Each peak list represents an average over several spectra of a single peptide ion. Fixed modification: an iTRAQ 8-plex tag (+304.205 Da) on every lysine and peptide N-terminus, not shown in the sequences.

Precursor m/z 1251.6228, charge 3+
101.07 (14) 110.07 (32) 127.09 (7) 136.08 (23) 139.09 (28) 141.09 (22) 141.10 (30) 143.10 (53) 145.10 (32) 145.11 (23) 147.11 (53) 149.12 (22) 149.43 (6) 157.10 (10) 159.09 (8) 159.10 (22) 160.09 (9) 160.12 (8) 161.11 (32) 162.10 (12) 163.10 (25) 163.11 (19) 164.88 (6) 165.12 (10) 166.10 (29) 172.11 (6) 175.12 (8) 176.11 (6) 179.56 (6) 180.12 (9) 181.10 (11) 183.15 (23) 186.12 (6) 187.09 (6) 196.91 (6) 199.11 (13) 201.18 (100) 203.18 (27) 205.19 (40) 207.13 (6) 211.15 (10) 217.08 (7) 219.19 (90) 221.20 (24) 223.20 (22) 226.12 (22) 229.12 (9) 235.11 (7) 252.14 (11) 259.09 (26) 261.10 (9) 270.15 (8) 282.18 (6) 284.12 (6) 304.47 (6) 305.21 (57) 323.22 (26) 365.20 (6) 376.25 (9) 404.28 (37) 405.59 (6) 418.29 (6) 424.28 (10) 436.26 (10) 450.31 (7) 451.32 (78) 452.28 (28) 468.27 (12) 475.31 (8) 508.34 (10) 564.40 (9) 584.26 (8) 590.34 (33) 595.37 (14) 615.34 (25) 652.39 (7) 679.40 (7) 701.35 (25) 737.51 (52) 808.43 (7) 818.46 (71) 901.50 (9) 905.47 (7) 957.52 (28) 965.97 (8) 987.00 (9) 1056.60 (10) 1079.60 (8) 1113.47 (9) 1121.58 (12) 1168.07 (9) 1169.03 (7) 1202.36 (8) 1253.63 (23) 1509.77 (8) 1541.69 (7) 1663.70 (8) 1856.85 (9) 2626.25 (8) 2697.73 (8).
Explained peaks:
101.07 → Q immonium
110.07 → H immonium
305.21 → intact tag
404.28 → b1
451.32 → y1
475.31 → b2
508.34 → y2
590.34 → b3
595.37 → y3
701.35 → b10^2
808.43 → b12^2
818.46 → b5
957.52 → y7
965.97 → b15^2
1056.60 → y8
1168.07 → b18^2
Suggested sequence: VADLDPSFHDLTEADFQETFNVGSFASGK (90%)
Modified residues: only the fixed ones
Elemental formula: C154[13C]14H250N40[15N]2O55
Share of listed intensity explained: 24%
Protein: 2-oxoglutarate dehydrogenase E1 component (sucA, P0AFG3)
Protein positions: 120-148
Taxon: Escherichia coli
Residues the ladder does not order: L4-D5, P6-D10, L11-T12, E13-D15, F16-E18, T19-N21, G23-A26

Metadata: The sample analysed here came from Escherichia coli. Spectra were acquired by HCD fragmentation.